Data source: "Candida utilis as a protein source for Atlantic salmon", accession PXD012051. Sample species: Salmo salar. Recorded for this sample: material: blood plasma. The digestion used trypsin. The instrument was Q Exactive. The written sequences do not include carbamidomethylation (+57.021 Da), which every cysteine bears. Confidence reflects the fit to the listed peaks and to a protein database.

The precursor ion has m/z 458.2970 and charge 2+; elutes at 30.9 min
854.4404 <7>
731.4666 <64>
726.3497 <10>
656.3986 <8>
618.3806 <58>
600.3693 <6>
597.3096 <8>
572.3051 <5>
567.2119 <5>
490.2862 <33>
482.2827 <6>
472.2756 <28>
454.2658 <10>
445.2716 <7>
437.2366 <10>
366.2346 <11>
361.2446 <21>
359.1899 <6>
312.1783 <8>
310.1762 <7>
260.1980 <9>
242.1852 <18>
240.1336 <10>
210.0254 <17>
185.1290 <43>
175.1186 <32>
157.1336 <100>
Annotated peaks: y2 (260.1980), y3 (361.2446), y4 (490.2862), y5 (618.3806), y6 (731.4666), y6^2 (366.2346), b2 (185.1290), b6 (656.3986), y2-H2O (242.1852), y4-H2O (472.2756), y5-H2O (600.3693), a2 (157.1336), int(KET) (359.1899)
Top hit: ALLKETLK 99%
Molecular formula: C42H78N10O12 | Error: -0.7 ppm | Cleavages seen: 5 of 7 | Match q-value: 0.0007 | Source protein: Complement C3 (LOC106569365, A0A1S3LZ12) | Protein's organism: Salmo salar | Stretches of unproven order: A1-L2, L7-K8